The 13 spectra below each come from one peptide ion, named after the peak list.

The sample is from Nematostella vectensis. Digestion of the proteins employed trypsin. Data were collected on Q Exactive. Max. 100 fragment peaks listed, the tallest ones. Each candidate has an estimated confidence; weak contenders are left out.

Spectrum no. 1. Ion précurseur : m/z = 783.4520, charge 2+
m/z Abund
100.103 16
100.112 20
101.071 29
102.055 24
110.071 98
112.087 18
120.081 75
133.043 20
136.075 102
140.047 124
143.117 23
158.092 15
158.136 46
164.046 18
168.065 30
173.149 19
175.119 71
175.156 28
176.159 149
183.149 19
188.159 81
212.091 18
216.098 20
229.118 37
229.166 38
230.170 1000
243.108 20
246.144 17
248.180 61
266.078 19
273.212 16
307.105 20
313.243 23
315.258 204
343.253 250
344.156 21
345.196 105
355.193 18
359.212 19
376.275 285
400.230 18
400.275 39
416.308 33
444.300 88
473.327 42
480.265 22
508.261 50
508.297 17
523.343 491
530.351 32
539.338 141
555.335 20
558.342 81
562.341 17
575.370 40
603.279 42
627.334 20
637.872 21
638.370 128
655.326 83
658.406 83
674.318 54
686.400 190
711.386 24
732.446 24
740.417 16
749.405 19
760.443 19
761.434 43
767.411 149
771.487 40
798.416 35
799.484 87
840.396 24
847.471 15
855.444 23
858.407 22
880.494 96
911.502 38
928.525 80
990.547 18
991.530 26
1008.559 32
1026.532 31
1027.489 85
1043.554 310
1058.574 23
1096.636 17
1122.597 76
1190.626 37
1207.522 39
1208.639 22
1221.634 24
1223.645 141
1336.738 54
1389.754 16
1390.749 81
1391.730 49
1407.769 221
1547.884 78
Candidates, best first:
1) (+229.16)-LTNQIEDFK(+229.16) | near certain
Intensity explained: 60% | Residues the ladder does not order: none
Interpreted peaks: 101.071 immonium Q, 102.055 immonium E, 120.081 immonium F, 216.098 internal TN, 230.170 whole tag, 243.108 internal NQ, 315.258 a1, 343.253 b1, 344.156 internal TNQ, 376.275 y1, 416.308 a2, 444.300 b2, 523.343 y2, 530.351 a3, 558.342 b3, 638.370 y3, 658.406 a4, 686.400 b4, 749.405 y4-H2O, 767.411 y4, 771.487 a5, 799.484 b5, 880.494 y5, 911.502 b6-NH3, 928.525 b6, 990.547 y6-H2O, 991.530 y6-NH3, 1008.559 y6, 1026.532 b7-NH3, 1043.554 b7, 1122.597 y7, 1190.626 b8, 1223.645 y8

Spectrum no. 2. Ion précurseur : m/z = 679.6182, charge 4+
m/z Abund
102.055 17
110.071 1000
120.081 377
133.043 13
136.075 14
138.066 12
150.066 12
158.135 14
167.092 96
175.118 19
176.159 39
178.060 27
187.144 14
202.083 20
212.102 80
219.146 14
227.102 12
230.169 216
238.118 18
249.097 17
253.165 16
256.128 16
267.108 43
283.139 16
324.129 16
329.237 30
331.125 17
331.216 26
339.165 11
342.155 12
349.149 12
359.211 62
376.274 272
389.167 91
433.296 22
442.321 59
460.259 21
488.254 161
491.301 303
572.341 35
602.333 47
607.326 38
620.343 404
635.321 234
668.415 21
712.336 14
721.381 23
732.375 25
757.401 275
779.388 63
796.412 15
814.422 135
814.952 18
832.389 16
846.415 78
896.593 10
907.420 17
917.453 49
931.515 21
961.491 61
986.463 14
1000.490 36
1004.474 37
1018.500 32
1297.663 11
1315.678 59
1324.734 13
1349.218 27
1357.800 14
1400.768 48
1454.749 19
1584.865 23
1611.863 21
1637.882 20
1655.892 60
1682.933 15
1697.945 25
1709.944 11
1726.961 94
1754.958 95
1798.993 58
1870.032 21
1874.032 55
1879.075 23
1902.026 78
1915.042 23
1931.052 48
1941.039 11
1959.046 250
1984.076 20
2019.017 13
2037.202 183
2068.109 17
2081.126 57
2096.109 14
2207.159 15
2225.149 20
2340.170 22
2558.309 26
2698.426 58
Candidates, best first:
1) (+229.16)-EEFPNATILRPGTVFGHEDK(+229.16) | near certain
Intensity explained: 80% | Residues the ladder does not order: L9-R10, P11-T13
Interpreted peaks: 102.055 immonium E, 110.071 immonium H, 120.081 immonium F, 212.102 internal PN, 230.169 whole tag, 238.118 internal PGT-H2O, 249.097 internal HE-H2O, 256.128 internal PGT, 267.108 internal HE, 283.139 internal PNA, 324.129 internal GHE, 331.216 a1, 342.155 internal FGH, 359.211 b1, 376.274 y1, 460.259 a2, 488.254 b2, 491.301 y2, 602.333 y3-H2O, 607.326 a3, 620.343 y3, 635.321 b3, 732.375 b4, 757.401 y4, 796.412 y5-H2O, 814.422 y5, 846.415 b5, 917.453 b6, 961.491 y6, 1000.490 b7-H2O, 1018.500 b7, 1297.663 y10-H2O, 1315.678 y10, 1400.768 b10, 1454.749 y11-NH3, 1584.865 y12, 1637.882 b13-H2O, 1655.892 b13, 1697.945 y13, 1726.961 a14, 1754.958 b14, 1798.993 y14, 1870.032 y15, 1874.032 a15, 1902.026 b15, 1931.052 a16, 1941.039 b16-H2O, 1959.046 b16, 1984.076 y16, 2068.109 a17, 2081.126 y17, 2096.109 b17, 2225.149 b18, 2340.170 b19

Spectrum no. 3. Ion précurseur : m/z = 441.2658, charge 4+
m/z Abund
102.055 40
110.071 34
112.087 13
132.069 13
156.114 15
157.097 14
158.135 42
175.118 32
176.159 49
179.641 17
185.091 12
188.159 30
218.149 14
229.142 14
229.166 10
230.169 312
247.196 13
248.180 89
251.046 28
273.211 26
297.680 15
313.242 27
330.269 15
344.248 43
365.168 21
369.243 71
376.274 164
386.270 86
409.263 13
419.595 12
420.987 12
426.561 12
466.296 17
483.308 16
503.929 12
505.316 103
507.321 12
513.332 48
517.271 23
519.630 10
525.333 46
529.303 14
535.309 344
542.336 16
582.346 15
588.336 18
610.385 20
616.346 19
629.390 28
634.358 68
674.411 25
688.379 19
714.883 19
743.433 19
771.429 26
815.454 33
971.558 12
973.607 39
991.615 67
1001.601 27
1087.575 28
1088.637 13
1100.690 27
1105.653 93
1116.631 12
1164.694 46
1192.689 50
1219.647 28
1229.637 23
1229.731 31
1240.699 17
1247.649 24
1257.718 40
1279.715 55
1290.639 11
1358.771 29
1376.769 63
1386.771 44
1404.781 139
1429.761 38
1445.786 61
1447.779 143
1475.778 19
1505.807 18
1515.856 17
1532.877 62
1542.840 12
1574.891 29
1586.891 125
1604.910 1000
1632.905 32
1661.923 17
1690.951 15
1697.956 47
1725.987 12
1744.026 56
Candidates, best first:
1) (+229.16)-RPSSNK(+229.16)EEK(+229.16) | near certain
Intensity explained: 30% | Residues the ladder does not order: none
Interpreted peaks: 102.055 immonium E, 112.087 immonium R-NH3, 230.169 whole tag, 376.274 y1, 386.270 b1, 466.296 b2-NH3, 505.316 y2, 588.336 y6-NH3++, 616.346 y3-H2O, 634.358 y3, 688.379 internal SNK(+229.16)E, 743.433 a5, 771.429 b5, 973.607 y4-H2O, 991.615 y4, 1088.637 y5-NH3, 1105.653 y5, 1192.689 y6, 1229.731 a7, 1240.699 b7-NH3, 1257.718 b7, 1279.715 y7, 1358.771 y8-H2O, 1376.769 y8, 1386.771 b8

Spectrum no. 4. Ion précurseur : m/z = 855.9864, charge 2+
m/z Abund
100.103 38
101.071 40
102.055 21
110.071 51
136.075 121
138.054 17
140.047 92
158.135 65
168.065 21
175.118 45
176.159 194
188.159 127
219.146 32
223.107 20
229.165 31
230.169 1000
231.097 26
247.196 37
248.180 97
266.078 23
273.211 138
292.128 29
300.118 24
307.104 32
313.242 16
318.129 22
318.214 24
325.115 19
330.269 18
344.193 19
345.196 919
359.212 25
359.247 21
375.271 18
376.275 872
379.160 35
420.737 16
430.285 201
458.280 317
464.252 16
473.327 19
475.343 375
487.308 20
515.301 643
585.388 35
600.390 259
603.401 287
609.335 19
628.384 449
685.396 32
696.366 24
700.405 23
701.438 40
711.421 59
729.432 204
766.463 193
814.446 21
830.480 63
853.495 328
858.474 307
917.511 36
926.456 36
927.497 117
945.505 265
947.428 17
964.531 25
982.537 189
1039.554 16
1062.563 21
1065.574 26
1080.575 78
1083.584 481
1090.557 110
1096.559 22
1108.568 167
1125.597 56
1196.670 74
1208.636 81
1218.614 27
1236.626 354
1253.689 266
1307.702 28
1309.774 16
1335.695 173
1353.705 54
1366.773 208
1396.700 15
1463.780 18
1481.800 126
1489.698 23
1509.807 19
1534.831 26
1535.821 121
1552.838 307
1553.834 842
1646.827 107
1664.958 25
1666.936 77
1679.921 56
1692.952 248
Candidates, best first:
1) (+229.16)-DLGITESYQVK(+229.16) | near certain
Intensity explained: 73% | Residues the ladder does not order: none
Interpreted peaks: 101.071 immonium Q, 102.055 immonium E, 136.075 immonium Y, 230.169 whole tag, 231.097 internal TE, 292.128 internal YQ, 300.118 internal TES-H2O, 318.129 internal TES, 345.196 b1, 359.247 y1-NH3, 376.275 y1, 379.160 internal SYQ, 430.285 a2, 458.280 b2, 475.343 y2, 487.308 a3, 515.301 b3, 585.388 y3-H2O, 600.390 a4, 603.401 y3, 628.384 b4, 701.438 a5, 711.421 b5-H2O, 729.432 b5, 766.463 y4, 830.480 a6, 853.495 y5, 858.474 b6, 917.511 a7, 927.497 b7-H2O, 945.505 b7, 964.531 y6-H2O, 982.537 y6, 1065.574 y7-H2O, 1080.575 a8, 1083.584 y7, 1090.557 b8-H2O, 1108.568 b8, 1196.670 y8, 1208.636 a9, 1218.614 b9-H2O, 1236.626 b9, 1253.689 y9, 1307.702 a10, 1335.695 b10, 1366.773 y10

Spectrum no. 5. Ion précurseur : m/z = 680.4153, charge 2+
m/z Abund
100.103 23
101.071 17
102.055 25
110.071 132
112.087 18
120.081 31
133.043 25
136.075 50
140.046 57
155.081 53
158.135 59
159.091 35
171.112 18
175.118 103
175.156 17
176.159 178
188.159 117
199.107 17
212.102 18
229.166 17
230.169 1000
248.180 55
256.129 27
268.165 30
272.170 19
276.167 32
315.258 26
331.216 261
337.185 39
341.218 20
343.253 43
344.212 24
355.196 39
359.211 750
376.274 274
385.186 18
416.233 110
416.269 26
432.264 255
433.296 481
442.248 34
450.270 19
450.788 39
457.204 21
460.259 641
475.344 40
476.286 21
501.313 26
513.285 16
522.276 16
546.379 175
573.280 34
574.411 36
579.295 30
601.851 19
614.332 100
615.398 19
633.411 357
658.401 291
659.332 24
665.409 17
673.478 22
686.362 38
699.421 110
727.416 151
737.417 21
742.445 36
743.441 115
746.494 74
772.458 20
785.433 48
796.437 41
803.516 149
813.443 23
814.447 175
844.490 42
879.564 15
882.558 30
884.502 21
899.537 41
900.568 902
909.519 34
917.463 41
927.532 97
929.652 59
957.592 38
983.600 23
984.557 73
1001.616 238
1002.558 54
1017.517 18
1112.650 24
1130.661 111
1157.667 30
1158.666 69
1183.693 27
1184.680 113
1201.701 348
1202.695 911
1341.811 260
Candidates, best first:
1) (+229.16)-ETPGLSIGK(+229.16) | near certain
Intensity explained: 61% | Residues the ladder does not order: none
Interpreted peaks: 102.055 immonium E, 155.081 internal PG, 171.112 internal GL, 199.107 internal TP, 230.169 whole tag, 256.129 internal TPG, 268.165 internal PGL, 331.216 a1, 355.196 internal PGLS, 359.211 b1, 376.274 y1, 416.269 y2-NH3, 432.264 a2, 433.296 y2, 442.248 b2-H2O, 450.788 y7++, 460.259 b2, 501.313 y8++, 546.379 y3, 614.332 b4, 615.398 y4-H2O, 633.411 y4, 699.421 a5, 727.416 b5, 746.494 y5, 796.437 b6-H2O, 803.516 y6, 814.447 b6, 882.558 y7-H2O, 899.537 a7, 900.568 y7, 909.519 b7-H2O, 927.532 b7, 983.600 y8-H2O, 984.557 b8, 1001.616 y8

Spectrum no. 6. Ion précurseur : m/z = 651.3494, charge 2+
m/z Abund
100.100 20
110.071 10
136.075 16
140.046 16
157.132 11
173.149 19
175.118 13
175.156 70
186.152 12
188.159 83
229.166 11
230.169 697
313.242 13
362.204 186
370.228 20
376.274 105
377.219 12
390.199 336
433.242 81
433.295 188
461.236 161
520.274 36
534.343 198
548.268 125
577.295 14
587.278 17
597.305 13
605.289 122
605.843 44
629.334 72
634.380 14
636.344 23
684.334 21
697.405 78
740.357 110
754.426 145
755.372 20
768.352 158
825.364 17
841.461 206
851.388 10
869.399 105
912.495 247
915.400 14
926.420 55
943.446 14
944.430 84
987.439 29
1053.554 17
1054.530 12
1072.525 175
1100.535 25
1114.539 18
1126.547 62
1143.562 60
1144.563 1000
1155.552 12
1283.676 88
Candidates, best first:
1) (+229.16)-C(+57.02)ASGYTGK(+229.16) | near certain
Intensity explained: 61% | Residues the ladder does not order: none
Interpreted peaks: 136.075 immonium Y, 230.169 whole tag, 362.204 a1, 376.274 y1, 390.199 b1, 433.242 a2, 433.295 y2, 461.236 b2, 520.274 a3, 534.343 y3, 548.268 b3, 577.295 a4, 587.278 b4-H2O, 605.289 b4, 697.405 y4, 740.357 a5, 754.426 y5, 768.352 b5, 841.461 y6, 851.388 b6-H2O, 869.399 b6, 912.495 y7, 926.420 b7

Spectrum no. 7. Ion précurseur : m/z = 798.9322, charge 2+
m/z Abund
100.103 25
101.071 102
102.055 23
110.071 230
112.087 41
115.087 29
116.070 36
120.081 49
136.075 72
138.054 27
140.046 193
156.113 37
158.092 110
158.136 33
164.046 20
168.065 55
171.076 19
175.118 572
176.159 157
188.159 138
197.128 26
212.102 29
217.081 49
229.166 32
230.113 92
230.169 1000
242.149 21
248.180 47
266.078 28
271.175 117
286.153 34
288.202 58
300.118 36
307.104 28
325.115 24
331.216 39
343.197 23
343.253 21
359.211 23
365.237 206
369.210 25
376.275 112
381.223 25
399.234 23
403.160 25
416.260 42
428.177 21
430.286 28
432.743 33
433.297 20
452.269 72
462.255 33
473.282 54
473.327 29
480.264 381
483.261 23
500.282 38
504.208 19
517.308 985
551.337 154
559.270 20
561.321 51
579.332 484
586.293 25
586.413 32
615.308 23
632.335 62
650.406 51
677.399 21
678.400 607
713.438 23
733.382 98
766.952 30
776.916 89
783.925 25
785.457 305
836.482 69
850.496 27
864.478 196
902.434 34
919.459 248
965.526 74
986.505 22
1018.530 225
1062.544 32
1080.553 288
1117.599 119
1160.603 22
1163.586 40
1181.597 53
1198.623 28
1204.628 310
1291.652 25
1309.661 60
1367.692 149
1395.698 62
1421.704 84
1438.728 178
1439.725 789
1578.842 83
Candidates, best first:
1) (+229.16)-YSVVWTDTQIR | near certain
Intensity explained: 66% | Residues the ladder does not order: none
Interpreted peaks: 101.071 immonium Q, 112.087 immonium R-NH3, 136.075 immonium Y, 158.092 y1-NH3, 175.118 y1, 212.102 internal TQ-H2O, 217.081 internal TD, 230.113 internal TQ, 230.169 whole tag, 242.149 internal QI, 271.175 y2-NH3, 286.153 internal VW, 288.202 y2, 343.197 internal TQI, 365.237 a1, 399.234 y3-NH3, 403.160 internal WTD, 416.260 y3, 452.269 a2, 462.255 b2-H2O, 480.264 b2, 500.282 y4-NH3, 504.208 internal WTDT, 517.308 y4, 551.337 a3, 561.321 b3-H2O, 579.332 b3, 615.308 y5-NH3, 632.335 y5, 650.406 a4, 678.400 b4, 733.382 y6, 836.482 a5, 864.478 b5, 902.434 y7-NH3, 919.459 y7, 965.526 b6, 1018.530 y8, 1062.544 b7-H2O, 1080.553 b7, 1117.599 y9, 1163.586 b8-H2O, 1181.597 b8, 1204.628 y10, 1291.652 b9-H2O, 1309.661 b9

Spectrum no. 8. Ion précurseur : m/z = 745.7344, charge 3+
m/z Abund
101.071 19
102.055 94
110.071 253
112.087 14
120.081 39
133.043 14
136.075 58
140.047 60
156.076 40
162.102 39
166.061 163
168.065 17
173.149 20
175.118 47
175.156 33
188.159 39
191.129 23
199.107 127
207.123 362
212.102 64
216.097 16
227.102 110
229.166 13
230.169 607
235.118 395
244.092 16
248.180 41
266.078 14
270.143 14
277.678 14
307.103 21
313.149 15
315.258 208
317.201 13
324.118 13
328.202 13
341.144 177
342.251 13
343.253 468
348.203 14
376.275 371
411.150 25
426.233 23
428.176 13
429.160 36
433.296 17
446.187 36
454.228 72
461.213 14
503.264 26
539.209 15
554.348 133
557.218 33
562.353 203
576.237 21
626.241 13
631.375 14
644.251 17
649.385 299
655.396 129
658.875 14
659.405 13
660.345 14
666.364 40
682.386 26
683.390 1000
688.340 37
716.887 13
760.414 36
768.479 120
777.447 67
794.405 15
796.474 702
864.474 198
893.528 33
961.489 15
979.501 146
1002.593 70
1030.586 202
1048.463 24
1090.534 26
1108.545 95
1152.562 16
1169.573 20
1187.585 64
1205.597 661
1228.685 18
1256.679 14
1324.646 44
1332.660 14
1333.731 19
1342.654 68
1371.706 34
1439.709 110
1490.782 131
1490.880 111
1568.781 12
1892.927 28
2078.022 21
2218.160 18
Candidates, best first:
1) (+229.16)-LPNEIPHPEDSQSWK(+229.16) | near certain
Intensity explained: 85% | Residues the ladder does not order: P2-N3
Interpreted peaks: 101.071 immonium Q, 102.055 immonium E, 110.071 immonium H, 199.107 internal PE-CO, 207.123 internal PH-CO, 212.102 internal PN, 216.097 internal SQ, 227.102 internal PE, 230.169 whole tag, 235.118 internal PH, 244.092 internal NE, 315.258 a1, 341.144 internal PNE, 343.253 b1, 348.203 internal IPH, 376.275 y1, 429.160 internal PEDS, 454.228 internal PNEI, 461.213 internal PHPE, 554.348 b3, 557.218 internal PEDSQ, 562.353 y2, 576.237 internal PHPED, 631.375 y3-H2O, 644.251 internal PEDSQS, 649.385 y3, 655.396 a4, 666.364 b4-NH3, 683.390 b4, 688.340 internal PNEIPH, 760.414 y4-NH3, 768.479 a5, 777.447 y4, 796.474 b5, 864.474 y5, 893.528 b6, 961.489 y6-H2O, 979.501 y6, 1002.593 a7, 1030.586 b7, 1090.534 y7-H2O, 1108.545 y7, 1187.585 y8-H2O, 1205.597 y8, 1228.685 a9, 1256.679 b9, 1324.646 y9-H2O, 1342.654 y9, 1371.706 b10, 1439.709 y10, 1568.781 b12-H2O, 1892.927 y14

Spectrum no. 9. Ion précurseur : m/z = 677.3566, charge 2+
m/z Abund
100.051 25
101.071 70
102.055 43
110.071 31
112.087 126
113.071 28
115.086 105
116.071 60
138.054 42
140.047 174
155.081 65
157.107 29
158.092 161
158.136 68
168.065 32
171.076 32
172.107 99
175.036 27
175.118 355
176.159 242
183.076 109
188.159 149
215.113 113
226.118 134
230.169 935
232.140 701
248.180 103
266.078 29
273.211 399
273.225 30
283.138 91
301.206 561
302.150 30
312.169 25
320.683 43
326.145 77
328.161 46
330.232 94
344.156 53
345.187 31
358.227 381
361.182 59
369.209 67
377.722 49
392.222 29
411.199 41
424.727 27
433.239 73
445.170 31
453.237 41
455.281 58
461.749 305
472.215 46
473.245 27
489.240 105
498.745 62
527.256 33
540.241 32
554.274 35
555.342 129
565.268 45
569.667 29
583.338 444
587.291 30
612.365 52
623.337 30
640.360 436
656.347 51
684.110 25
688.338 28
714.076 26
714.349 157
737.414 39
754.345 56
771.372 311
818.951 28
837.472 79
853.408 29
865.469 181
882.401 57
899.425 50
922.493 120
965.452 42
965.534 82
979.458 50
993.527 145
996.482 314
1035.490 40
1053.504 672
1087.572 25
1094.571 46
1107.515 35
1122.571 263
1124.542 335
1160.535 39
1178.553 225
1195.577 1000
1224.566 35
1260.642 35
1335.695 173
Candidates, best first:
1) (+229.16)-AGPQGPQGAEGR | near certain
Intensity explained: 65% | Residues the ladder does not order: none
Interpreted peaks: 101.071 immonium Q, 102.055 immonium E, 112.087 immonium R-NH3, 155.081 internal GP, 157.107 y1-H2O, 158.092 y1-NH3, 175.118 y1, 215.113 y2-NH3, 226.118 internal PQ, 230.169 whole tag, 232.140 y2, 273.211 a1, 283.138 internal GPQ, 301.206 b1, 330.232 a2, 344.156 y3-NH3, 358.227 b2, 361.182 y3, 411.199 internal QGPQ, 455.281 b3, 472.215 y5-NH3, 489.240 y5, 498.745 y10++, 527.256 y11++, 540.241 internal PQGAEG, 555.342 a4, 565.268 internal PQGPQG, 583.338 b4, 612.365 a5, 623.337 b5-NH3, 640.360 b5, 714.349 y7, 737.414 b6, 754.345 y8-NH3, 771.372 y8, 837.472 a7, 865.469 b7, 882.401 y9-NH3, 899.425 y9, 922.493 b8, 965.534 a9, 979.458 y10-NH3, 993.527 b9, 996.482 y10, 1035.490 y11-H2O, 1053.504 y11, 1094.571 a10, 1122.571 b10

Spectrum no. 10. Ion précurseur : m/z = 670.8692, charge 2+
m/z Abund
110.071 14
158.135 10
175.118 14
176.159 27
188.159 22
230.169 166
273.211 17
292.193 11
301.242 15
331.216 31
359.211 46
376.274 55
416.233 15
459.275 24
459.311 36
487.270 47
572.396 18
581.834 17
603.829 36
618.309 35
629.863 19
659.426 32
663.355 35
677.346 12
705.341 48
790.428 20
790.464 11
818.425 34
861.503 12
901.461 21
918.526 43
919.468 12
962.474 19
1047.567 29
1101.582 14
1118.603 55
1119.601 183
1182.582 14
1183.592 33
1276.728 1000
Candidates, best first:
1) (+229.16)-EGAMSLM(+15.99)K(+229.16) | very likely
Intensity explained: 31% | Residues the ladder does not order: none
Interpreted peaks: 230.169 whole tag, 331.216 a1, 359.211 b1, 376.274 y1, 416.233 b2, 459.275 a3, 459.311 y2-CH4SO, 487.270 b3, 572.396 y3-CH4SO, 618.309 b4, 659.426 y4-CH4SO, 677.346 a5, 705.341 b5, 790.428 a6, 790.464 y5-CH4SO, 818.425 b6, 861.503 y6-CH4SO, 901.461 b7-CH4SO, 918.526 y7-CH4SO

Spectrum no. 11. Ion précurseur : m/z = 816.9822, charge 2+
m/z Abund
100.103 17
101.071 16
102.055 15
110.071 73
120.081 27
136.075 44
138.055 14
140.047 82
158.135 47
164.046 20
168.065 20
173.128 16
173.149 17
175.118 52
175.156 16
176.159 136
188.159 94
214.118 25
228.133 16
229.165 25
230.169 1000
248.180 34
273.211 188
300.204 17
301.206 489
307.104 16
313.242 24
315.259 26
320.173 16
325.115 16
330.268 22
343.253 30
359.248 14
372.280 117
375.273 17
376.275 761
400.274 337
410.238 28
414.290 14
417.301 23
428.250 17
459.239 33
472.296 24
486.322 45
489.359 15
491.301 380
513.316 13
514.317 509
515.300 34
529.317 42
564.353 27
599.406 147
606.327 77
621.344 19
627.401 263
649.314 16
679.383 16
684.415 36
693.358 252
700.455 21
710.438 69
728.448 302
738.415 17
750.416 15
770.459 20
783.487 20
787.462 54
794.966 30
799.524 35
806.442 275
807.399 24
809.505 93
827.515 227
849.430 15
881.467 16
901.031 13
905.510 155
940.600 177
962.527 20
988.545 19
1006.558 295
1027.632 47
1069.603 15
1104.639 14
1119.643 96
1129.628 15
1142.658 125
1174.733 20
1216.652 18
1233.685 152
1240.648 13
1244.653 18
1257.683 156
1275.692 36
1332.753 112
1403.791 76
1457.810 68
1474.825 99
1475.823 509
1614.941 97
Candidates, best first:
1) (+229.16)-AVNITVLSDDK(+229.16) | near certain
Intensity explained: 74% | Residues the ladder does not order: none
Interpreted peaks: 214.118 internal VN, 228.133 internal NI, 230.169 whole tag, 273.211 a1, 301.206 b1, 359.248 y1-NH3, 372.280 a2, 376.275 y1, 400.274 b2, 428.250 internal VNIT, 486.322 a3, 491.301 y2, 514.317 b3, 599.406 a4, 606.327 y3, 627.401 b4, 693.358 y4, 700.455 a5, 710.438 b5-H2O, 728.448 b5, 799.524 a6, 806.442 y5, 809.505 b6-H2O, 827.515 b6, 905.510 y6, 940.600 b7, 988.545 y7-H2O, 1006.558 y7, 1027.632 b8, 1119.643 y8, 1142.658 b9, 1216.652 y9-NH3, 1233.685 y9, 1240.648 b10-NH3, 1257.683 b10, 1332.753 y10

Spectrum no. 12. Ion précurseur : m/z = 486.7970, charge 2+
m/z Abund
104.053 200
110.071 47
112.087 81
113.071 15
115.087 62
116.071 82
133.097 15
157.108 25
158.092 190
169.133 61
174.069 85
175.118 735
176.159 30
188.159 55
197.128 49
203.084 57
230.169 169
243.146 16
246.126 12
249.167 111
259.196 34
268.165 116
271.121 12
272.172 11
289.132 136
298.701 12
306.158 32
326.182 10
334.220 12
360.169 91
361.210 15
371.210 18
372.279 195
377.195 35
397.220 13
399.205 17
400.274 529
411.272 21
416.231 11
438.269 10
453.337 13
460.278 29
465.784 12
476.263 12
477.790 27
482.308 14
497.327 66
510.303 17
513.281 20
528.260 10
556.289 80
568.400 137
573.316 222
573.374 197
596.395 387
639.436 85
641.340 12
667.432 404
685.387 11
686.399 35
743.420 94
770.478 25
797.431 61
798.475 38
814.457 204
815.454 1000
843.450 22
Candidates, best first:
1) (+229.16)-GLPVAMR | near certain
Intensity explained: 64% | Residues the ladder does not order: none
Interpreted peaks: 104.053 immonium M, 112.087 immonium R-NH3, 157.108 y1-H2O, 158.092 y1-NH3, 169.133 internal PV-CO, 175.118 y1, 197.128 internal PV, 203.084 internal AM, 230.169 whole tag, 259.196 a1, 268.165 internal PVA, 289.132 y2-NH3, 306.158 y2, 360.169 y3-NH3, 372.279 a2, 377.195 y3, 399.205 internal PVAM, 400.274 b2, 476.263 y4, 477.790 parent-H2O++, 497.327 b3, 556.289 y5-NH3, 568.400 a4, 573.316 y5, 596.395 b4, 639.436 a5, 667.432 b5, 686.399 y6, 770.478 a6, 798.475 b6

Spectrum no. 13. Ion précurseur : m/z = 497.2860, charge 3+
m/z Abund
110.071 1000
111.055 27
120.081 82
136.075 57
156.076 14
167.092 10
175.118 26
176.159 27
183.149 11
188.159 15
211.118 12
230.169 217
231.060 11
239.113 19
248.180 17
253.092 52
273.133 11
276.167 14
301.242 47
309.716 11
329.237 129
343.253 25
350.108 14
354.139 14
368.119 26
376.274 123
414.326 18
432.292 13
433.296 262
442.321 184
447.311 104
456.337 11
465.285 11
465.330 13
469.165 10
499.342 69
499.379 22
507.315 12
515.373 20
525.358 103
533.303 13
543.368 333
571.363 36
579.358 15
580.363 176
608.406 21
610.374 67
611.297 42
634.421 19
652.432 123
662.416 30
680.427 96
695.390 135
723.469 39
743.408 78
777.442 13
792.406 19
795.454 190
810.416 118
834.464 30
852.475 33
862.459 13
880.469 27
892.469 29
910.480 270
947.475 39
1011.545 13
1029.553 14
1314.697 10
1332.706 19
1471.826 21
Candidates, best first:
1) (+229.16)-VITHDDFGK(+229.16) | near certain
Intensity explained: 79% | Residues the ladder does not order: none
Interpreted peaks: 110.071 immonium H, 120.081 immonium F, 211.118 internal TH-CO, 230.169 whole tag, 231.060 internal DD, 239.113 internal TH, 253.092 internal HD, 301.242 a1, 329.237 b1, 354.139 internal THD, 368.119 internal HDD, 376.274 y1, 414.326 a2, 433.296 y2, 442.321 b2, 469.165 internal THDD, 515.373 a3, 525.358 b3-H2O, 543.368 b3, 580.363 y3, 652.432 a4, 662.416 b4-H2O, 680.427 b4, 695.390 y4, 777.442 b5-H2O, 792.406 y5-H2O, 795.454 b5, 810.416 y5, 892.469 b6-H2O, 910.480 b6, 947.475 y6